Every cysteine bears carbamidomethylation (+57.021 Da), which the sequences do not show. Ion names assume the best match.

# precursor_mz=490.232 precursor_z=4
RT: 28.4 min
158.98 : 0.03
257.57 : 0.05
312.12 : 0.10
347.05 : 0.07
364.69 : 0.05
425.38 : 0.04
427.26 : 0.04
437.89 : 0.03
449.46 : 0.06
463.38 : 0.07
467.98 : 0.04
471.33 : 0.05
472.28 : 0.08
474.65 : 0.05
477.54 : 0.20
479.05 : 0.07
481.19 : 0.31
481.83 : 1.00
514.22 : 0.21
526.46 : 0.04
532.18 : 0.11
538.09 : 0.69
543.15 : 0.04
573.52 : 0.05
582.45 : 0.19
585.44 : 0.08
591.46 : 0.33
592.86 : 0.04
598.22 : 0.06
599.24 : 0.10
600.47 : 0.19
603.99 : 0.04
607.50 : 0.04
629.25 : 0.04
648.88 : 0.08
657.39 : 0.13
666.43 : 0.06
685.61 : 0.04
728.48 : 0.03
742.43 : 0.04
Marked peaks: y2 +HR = 312.12, y3 +D = 427.26, y4 +S = 514.22, y6 +TL = 728.48, y10^2 = 600.47, y15^3 = 538.09, b2 +WC = 347.05, b12^2 = 666.43, y16-H2O^3 = 585.44, b6-NH3 = 629.25, y16^3 or y10-H2O^2 = 591.46
Shortlist:
#1 WCGANGIDKVETLSDHR [secure, 99%]
PTMs: only the fixed ones | Calculated monoisotopic mass: 1956.9112 Da | Bond coverage: 7 of 16 | Protein: Thiol peroxidase (tpx, P80864) | Organism: Bacillus subtilis | Measured neutral mass: 1956.899 Da | Stretches of unproven order: W1-C2, G3-I7, D8-E11, H16-R17

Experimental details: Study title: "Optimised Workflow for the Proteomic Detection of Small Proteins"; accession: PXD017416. Source species: Bacillus subtilis subsp. subtilis str. 168. Sample details: strain: 168 trp+; material: cells (intracellular proteins); extract: Arg-C digest; method: LTQ Orbitrap Elite, CID. Fragmentation used: CID. Fragments were measured at unit resolution, so match them within 0.5 m/z.